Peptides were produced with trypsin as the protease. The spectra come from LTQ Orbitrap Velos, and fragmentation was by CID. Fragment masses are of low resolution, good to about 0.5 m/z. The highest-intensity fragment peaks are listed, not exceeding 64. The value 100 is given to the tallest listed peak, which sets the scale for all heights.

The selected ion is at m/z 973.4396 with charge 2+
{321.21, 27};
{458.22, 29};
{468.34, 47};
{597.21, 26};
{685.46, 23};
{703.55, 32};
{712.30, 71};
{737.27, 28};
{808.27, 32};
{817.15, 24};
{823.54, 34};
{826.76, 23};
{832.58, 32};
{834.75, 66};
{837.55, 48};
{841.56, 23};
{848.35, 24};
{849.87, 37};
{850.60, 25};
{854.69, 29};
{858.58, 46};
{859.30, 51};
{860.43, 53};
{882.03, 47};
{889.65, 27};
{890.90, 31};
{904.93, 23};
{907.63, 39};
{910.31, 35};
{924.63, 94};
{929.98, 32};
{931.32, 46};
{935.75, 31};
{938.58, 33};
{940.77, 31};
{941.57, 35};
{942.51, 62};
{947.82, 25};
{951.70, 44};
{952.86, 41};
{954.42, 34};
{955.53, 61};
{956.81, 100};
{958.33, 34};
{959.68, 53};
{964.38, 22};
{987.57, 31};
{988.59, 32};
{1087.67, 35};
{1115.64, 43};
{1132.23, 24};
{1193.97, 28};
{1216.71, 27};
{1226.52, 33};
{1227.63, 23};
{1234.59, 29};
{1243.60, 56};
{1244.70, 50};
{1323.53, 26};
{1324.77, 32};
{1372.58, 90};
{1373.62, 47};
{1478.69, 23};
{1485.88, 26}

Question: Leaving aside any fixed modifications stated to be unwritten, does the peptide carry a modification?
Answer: Yes, record propionamide on C14.

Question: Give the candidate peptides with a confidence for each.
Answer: VMTELEQQQFDEFC(+71.04)K - confident

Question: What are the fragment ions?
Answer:
m/z 321.21: y2
m/z 468.34: y3
m/z 597.21: y4
m/z 712.30: y5
m/z 859.30: y6
m/z 987.57: y7
m/z 1115.64: y8
m/z 1243.60: y9
m/z 1372.58: y10
m/z 1485.88: y11
m/z 858.58: y13(2+)
m/z 703.55: b6
m/z 959.68: b8
m/z 1087.67: b9
m/z 1234.59: b10
m/z 1478.69: b12
m/z 685.46: b6-H2O
m/z 1216.71: b10-H2O
m/z 964.38: prec-H2O(2+)
m/z 1244.70: y9 13C
m/z 1373.62: y10 13C

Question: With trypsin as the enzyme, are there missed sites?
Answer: It has none.